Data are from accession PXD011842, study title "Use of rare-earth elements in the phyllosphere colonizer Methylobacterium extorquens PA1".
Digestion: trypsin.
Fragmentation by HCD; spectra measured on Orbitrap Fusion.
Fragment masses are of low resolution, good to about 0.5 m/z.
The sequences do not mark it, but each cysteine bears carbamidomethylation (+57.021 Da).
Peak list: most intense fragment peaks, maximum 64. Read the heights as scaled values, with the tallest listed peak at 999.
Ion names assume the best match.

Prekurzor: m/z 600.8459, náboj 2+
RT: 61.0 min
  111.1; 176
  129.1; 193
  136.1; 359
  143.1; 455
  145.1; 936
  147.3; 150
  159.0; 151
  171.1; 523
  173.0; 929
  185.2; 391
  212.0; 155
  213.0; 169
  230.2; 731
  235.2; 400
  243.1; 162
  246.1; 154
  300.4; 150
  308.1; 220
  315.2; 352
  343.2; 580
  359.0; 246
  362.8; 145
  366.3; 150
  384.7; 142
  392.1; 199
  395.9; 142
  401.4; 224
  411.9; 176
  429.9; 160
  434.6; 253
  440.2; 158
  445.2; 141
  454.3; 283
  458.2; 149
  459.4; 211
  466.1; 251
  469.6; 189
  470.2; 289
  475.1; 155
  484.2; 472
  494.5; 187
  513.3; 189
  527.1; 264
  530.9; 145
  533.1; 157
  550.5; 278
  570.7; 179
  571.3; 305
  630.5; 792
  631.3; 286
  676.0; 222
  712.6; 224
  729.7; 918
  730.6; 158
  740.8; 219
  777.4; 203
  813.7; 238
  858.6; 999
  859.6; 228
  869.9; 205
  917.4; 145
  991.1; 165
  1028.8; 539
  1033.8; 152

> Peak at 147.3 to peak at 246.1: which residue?
Difference 98.8, in line with valine (V) (residue mass 99.1).

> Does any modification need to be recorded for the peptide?
None.

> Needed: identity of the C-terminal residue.
Lysine [K].

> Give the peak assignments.
y8 = 858.6 | a2 = 145.1 | b2 = 173.0 | y7 = 729.7 | y6 = 630.5 | b3 = 230.2 | b4 = 343.2 | y10 = 1028.8 | b6 = 571.3 | y6 iso1 = 631.3 | b5-H2O = 454.3 | y11++ = 550.5 | y8 iso1 = 859.6 | y1-H2O = 129.1 | y8++ = 429.9 | y7 iso1 = 730.6 | y2 = 246.1 | y1 = 147.3 | y4 = 458.2

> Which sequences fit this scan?
TAGLEVGDVIVK
How sure: 99%

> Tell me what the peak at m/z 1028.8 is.
That's y10 at m/z 1028.8, in other words the last 10 residues (GLEVGDVIVK), charge 1+.

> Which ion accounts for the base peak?
m/z: 858.6 | Ion: y8 | Description: the last 8 residues (EVGDVIVK), charge 1+